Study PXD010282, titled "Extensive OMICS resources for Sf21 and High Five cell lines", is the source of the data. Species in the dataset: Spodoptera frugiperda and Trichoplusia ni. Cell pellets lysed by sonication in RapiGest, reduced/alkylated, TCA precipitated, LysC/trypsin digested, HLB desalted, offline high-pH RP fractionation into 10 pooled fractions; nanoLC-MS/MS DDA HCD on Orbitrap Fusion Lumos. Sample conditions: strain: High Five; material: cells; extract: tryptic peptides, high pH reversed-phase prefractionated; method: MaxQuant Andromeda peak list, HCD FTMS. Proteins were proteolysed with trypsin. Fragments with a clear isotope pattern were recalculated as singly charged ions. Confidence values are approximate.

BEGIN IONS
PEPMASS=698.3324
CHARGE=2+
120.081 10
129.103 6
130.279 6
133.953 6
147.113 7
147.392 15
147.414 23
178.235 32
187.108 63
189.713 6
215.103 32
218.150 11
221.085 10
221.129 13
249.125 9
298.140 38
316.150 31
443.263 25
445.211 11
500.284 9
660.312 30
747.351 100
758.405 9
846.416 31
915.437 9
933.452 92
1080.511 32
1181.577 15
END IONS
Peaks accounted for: 147.11: y(1)+, 218.15: y(2)+, 443.26: y(5)+, 500.28: y(6)+, 660.31: y(7)+, 747.35: y(8)+, 846.42: y(9)+, 933.45: y(10)+, 1080.51: y(11)+, 1181.58: y(12)+, 215.10: b(2)+, 316.15: b(3)+, 129.10: y(1)-H2O+, 915.44: y(10)-H2O+, 298.14: b(3)-H2O+, 445.21: b(4)-H2O+, 187.11: a(2)+, 221.13: internal TF-CO, 249.13: internal TF, 120.08: imm F
Potential peptides:
1) DVTFSVSC[Carbamidomethyl]GPGAAK - 99%
Precursor error: +0.2 ppm | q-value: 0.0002 | Organism: Trichoplusia ni | Neutral mass: 1394.650 Da